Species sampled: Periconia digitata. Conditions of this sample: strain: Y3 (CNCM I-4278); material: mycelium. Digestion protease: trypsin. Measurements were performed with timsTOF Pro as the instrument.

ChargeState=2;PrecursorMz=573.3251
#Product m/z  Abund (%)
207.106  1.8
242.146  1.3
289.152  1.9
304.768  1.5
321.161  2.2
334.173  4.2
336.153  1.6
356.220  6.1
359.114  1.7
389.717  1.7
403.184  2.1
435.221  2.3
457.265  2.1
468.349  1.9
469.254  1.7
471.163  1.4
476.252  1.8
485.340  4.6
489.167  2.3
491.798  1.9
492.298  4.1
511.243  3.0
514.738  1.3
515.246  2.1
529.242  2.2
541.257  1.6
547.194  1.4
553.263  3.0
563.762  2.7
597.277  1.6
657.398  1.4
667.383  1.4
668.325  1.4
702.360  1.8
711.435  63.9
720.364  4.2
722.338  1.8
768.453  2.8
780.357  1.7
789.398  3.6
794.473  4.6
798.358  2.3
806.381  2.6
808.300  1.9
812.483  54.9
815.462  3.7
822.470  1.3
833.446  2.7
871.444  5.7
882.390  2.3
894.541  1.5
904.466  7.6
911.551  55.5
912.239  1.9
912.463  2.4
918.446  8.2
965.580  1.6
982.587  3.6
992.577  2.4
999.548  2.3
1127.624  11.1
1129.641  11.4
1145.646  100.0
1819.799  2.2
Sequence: YAVTPEKPLK (prob. 0.99)
Modifications: none; Calculated monoisotopic mass: 1144.6492 Da; Matched intensity: 68%; Bond coverage: 6 of 9; Measured neutral mass: 1144.636 Da
Ion assignments:
485.340 → y4
711.435 → y6
356.220 → y6^2+
812.483 → y7
911.551 → y8
982.587 → y9
491.798 → y9^2+
334.173 → b3
435.221 → b4
999.548 → b9
794.473 → y7-H2O
1145.646 → p